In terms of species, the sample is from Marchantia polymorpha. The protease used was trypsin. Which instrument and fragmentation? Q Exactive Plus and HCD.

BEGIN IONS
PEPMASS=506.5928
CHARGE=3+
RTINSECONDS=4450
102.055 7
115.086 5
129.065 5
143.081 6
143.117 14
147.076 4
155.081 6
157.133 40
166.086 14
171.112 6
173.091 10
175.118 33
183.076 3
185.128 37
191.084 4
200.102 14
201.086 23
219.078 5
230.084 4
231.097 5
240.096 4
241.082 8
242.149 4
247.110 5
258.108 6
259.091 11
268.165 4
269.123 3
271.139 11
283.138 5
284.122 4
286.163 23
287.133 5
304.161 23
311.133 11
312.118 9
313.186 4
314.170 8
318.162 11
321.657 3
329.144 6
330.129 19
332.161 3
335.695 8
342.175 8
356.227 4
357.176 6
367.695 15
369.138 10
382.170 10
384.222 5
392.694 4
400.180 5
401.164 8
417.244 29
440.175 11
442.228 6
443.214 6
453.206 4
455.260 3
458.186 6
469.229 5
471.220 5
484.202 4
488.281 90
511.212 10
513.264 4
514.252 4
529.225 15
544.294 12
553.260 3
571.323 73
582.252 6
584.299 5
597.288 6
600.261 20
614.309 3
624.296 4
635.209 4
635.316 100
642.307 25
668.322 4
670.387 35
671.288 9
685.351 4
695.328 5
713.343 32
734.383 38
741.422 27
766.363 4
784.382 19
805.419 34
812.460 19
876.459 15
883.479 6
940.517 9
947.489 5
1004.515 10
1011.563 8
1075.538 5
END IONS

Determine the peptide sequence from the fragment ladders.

With a charge of 3+, the precursor at m/z 506.5928 amounts to 1516.757 Da as a neutral molecule.

The y-ion series, read from the C-terminus, with a start of 19.018 (water plus a proton):
y1 175.118: +156.100 = R
y2 304.161: +129.043 = E
y3 417.244: +113.083 = L/I
y4 488.281: +71.037 = A
y5 635.316: +147.035 = M(+15.99)
y6 734.383: +99.067 = V
y7 805.419: +71.036 = A
y8 876.459: +71.040 = A
y9 947.489: +71.030 = A
y10 1004.515: +57.026 = G
From the last y ion to the whole peptide (MH+): 513.25 = a stretch of undetermined residues

b ladder (N-terminus first), start = proton (1.007):
b2 185.128: +184.121 = a mass that would fit A + L/I
b3 314.170: +129.042 = E
b4 443.214: +129.044 = E
b5 514.252: +71.038 = A
b? 642.307: +128.055 = a mass that would fit Q, or A + G
b? 713.343: +71.036 = A
b? 784.382: +71.039 = A

From these steps alone: (184.121 Da)EEAGAAAVM(ox)ALER. Read L as L or I.

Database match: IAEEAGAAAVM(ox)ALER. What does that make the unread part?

IA accounts for the 184.121 gap (calc. 184.121).
The whole peptide comes to 1516.756 Da, against 1516.757 measured.

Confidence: confident
What each peak is:
- 175.118: y1
- 304.161: y2
- 417.244: y3
- 488.281: y4
- 635.316: y5
- 318.162: y5^2
- 734.383: y6
- 367.695: y6^2
- 805.419: y7
- 876.459: y8
- 947.489: y9
- 1004.515: y10
- 185.128: b2
- 314.170: b3
- 443.214: b4
- 514.252: b5
- 642.307: b7
- 713.343: b8
- 784.382: b9
- 287.133: y2-NH3
- 286.163: y5-CH4SO^2
- 670.387: y6-CH4SO
- 335.695: y6-CH4SO^2
- 741.422: y7-CH4SO
- 812.460: y8-CH4SO
- 940.517: y10-CH4SO
- 553.260: b6-H2O
- 624.296: b7-H2O
- 695.328: b8-H2O
- 157.133: a2
- 614.309: a7
- 685.351: a8
- 115.086: internal-AA-CO
- 129.065: internal-AG
- 143.081: internal-AA
- 143.117: internal-AV-CO
- 171.112: internal-AV
- 173.091: internal-AE-CO
- 183.076: internal-AE-H2O
- 191.084: internal-M(ox)A-CO
- 200.102: internal-AGA
- 201.086: internal-AE
- 219.078: internal-M(ox)A
- 231.097: internal-EE-CO
- 240.096: internal-EAG-H2O
- 241.082: internal-EE-H2O
- 242.149: internal-AAV
- 247.110: internal-VM(ox)
- 258.108: internal-EAG
- 259.091: internal-EE
- 271.139: internal-AGAA
- 312.118: internal-AEE-H2O
- 313.186: internal-AAAV
- 329.144: internal-EAGA
- 330.129: internal-AEE
- 332.161: internal-M(ox)AL
- 401.164: internal-AEEA
- 102.055: E immonium